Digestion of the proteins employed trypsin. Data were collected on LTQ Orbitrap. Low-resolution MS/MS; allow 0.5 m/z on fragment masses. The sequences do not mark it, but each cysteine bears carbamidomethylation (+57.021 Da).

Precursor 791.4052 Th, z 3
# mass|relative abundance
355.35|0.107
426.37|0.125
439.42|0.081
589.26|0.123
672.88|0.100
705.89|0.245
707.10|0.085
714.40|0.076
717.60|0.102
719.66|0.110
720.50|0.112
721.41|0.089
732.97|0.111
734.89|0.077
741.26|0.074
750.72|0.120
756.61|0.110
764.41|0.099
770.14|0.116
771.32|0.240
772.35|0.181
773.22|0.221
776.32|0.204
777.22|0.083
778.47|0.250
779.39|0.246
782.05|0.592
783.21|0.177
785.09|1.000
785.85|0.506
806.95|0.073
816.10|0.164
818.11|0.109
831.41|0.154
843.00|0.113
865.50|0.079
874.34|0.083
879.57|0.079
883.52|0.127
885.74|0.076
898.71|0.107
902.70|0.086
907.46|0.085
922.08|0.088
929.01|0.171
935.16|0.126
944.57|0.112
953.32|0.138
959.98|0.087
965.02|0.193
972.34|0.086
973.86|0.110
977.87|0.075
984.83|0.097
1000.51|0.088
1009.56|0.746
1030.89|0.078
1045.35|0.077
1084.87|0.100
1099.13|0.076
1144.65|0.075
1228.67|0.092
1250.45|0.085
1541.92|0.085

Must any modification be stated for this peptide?
None.

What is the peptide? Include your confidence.
MVNVAQVTSNALSLINQYAAQH, probability 99%

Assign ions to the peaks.
1009.56 [b19 2+] | 705.89 [b14-H2O 2+] | 771.32 [b15 2+] | 965.02 [y18 2+ or b18-H2O 2+] | 816.10 [y15 2+] | 831.41 [y7] | 883.52 [b17-H2O 2+] | 426.37 [y4] | 589.26 [y5] | 944.57 [y8] | 756.61 [y14-H2O 2+] | 355.35 [y3] | 717.60 [y6] | 1228.67 [b12] | 1000.51 [b19-H2O 2+] | 1541.92 [b15] | 865.50 [y16 2+] | 1045.35 [b20 2+] | 714.40 [a7] | 1144.65 [y10] | 806.95 [y15-H2O 2+]

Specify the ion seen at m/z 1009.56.
m/z 1009.56 represents b19 2+, namely the first 19 residues (MVNVAQVTSNALSLINQYA), charge 2+.